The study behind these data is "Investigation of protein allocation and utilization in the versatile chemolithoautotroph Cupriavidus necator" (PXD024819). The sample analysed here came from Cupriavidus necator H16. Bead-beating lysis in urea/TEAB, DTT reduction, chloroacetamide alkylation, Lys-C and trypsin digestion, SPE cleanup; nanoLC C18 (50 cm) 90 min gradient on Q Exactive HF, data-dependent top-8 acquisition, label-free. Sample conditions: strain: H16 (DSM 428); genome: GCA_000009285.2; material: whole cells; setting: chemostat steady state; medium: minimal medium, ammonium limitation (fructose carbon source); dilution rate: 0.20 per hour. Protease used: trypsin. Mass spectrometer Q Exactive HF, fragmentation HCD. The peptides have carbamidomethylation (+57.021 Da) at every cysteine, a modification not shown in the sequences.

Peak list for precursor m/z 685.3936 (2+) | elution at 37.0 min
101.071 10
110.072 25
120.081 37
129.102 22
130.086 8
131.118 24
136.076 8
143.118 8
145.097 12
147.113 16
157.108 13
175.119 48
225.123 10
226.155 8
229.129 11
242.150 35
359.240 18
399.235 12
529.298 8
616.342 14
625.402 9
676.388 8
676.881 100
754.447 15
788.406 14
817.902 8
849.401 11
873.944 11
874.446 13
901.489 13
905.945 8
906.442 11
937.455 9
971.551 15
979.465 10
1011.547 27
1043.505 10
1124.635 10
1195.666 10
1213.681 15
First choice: RLELIEQEIAR
P(correct): 99%
Calculated mass: 1368.7725 Da
Error: +0.1 ppm
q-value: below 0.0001
Precursor neutral mass: 1368.773 Da
Order taken from the database: L2-E3, Q7-E8
Annotation: {"101.071": "Q immonium", "157.108": "y1-18", "175.119": "y1", "229.129": "y2-17", "359.240": "y3", "399.235": "b3", "616.342": "y5", "625.402": "b5", "676.388": "parent-18^2", "676.881": "parent-17^2", "754.447": "b6", "971.551": "y8", "1011.547": "b8", "1124.635": "b9", "1195.666": "b10", "1213.681": "y10"}